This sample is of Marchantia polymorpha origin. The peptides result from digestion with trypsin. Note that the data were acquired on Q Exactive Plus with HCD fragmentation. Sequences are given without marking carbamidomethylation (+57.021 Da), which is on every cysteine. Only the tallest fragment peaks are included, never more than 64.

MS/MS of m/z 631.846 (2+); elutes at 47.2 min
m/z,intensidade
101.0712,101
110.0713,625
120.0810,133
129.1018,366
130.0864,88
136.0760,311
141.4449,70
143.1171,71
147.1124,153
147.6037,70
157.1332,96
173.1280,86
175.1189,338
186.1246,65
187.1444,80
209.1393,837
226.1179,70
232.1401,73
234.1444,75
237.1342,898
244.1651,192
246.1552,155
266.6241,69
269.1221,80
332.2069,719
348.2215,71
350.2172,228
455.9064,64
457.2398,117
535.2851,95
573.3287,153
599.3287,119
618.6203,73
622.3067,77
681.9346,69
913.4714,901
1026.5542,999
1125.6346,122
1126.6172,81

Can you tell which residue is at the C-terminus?
R, that is, arginine.

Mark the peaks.
101.0712 = imm(Q) | 110.0713 = imm(H) | 175.1189 = y1+ | 209.1393 = a2+ | 226.1179 = int. PQ | 237.1342 = b2+ | 246.1552 = y2+ | 332.2069 = b3-H2O+ | 350.2172 = b3+ | 457.2398 = y8++ | 573.3287 = y5+ | 913.4714 = y8+ | 1026.5542 = y9+

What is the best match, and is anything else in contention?
HVLPQDVVEAR 99%

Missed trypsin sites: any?
No, none.